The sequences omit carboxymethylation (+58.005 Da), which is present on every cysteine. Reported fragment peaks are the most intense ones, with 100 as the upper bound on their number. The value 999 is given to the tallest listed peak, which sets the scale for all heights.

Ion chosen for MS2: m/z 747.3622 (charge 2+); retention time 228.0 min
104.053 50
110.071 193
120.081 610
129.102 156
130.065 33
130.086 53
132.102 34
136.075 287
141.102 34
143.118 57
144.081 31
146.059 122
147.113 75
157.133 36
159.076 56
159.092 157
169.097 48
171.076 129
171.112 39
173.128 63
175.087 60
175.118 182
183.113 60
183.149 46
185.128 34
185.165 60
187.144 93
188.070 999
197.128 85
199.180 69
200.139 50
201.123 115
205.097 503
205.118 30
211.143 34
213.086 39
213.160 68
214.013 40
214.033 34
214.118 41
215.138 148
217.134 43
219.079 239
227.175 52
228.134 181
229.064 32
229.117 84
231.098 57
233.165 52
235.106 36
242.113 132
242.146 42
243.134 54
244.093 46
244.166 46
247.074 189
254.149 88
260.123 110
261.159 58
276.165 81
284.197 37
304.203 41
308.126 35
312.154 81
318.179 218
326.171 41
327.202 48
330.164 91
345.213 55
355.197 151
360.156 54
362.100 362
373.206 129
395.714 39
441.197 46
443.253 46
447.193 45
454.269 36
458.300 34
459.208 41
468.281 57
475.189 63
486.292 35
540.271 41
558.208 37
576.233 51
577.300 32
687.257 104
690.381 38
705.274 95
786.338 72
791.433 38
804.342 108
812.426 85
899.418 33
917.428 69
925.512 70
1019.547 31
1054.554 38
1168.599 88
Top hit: DMDLTEVITGTLW (confidence 99%)
Modified residues: none
Elemental formula: C66H104N14O23S
Calculated mass: 1492.7119 Da
Matched intensity: 33%
Bond coverage: 9 of 12
Cleavage: one end was not made by the enzyme
Stretches of unproven order: D1-M2, T9-T11
What each peak is:
Imm-M: 104.053
Imm-W: 159.092
y1: 205.097
a2: 219.079
b2-H2O: 229.064
int TGT-H2O: 242.113
b2: 247.074
int TGT: 260.123
int DLT-H2O: 312.154
y2: 318.179
int DLT: 330.164
int MDL: 360.156
b3: 362.100
int ITGT: 373.206
a4: 447.193
int DLTE: 459.208
b4: 475.189
b5: 576.233
y5: 577.300
b6-H2O: 687.257
y6: 690.381
b6: 705.274
b7-H2O: 786.338
b7: 804.342
b8-H2O: 899.418
b8: 917.428
y9: 1019.547

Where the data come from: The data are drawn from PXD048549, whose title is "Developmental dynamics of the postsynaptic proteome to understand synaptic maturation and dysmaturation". Species listed for the study: Callithrix jacchus and Mus musculus. The sample: health: normal; time: adult; extract: postsynaptic density fraction. Cleavage enzyme: trypsin. The instrument was Q Exactive HF-X, and the fragmentation method was HCD.